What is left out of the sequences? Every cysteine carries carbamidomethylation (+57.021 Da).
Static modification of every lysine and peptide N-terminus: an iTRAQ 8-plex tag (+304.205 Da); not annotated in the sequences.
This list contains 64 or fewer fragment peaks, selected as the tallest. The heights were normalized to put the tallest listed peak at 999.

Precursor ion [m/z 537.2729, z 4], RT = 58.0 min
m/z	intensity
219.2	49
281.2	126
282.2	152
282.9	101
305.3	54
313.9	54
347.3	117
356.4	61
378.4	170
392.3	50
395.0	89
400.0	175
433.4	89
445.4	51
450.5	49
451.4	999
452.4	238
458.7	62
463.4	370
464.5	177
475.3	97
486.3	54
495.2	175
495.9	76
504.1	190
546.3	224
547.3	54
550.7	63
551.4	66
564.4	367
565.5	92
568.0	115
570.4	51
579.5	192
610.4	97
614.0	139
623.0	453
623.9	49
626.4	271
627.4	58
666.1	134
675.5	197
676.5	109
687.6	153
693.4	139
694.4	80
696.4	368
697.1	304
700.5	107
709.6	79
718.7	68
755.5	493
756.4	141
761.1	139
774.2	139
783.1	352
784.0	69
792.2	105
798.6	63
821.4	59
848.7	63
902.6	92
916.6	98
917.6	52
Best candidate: SAYEFSETESM[Oxidation]LK (prob. 0.99)
Modified residues: oxidation on M11
Mass error: -6.3 ppm
Intensity explained: 61%
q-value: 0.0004
Protein match: Leukotriene A-4 hydrolase (Lta4h, P30349)
Peak labels:
mz,ion
282.9,y2(2+)
356.4,y3(2+)
392.3,b1
400.0,y4(2+)
433.4,y1-H2O
445.4,b2-H2O
451.4,y1
452.4,y1+i
463.4,b2
564.4,y2
565.5,y2+i
570.4,y7-H2O(2+)
579.5,y7(2+)
610.4,b8(2+)
614.0,y8-H2O(2+)
623.0,y8(2+)
626.4,b3
627.4,b3+i
666.1,b9-H2O(2+)
687.6,y9-H2O(2+)
696.4,y9(2+)
709.6,b10-H2O(2+)
755.5,b4
756.4,b4+i
761.1,y10(2+)
783.1,b11-H2O(2+)
792.2,b11(2+)
798.6,y4
902.6,b5

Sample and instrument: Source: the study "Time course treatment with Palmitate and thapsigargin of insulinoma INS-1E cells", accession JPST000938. Taxonomy: Rattus rattus. The sample: material: INS-1E insulinoma cells; strain: INS-1E. The digesting enzyme was trypsin. Note that the data were acquired on LTQ Orbitrap Velos with CID fragmentation. Fragment tolerance: 0.5 m/z.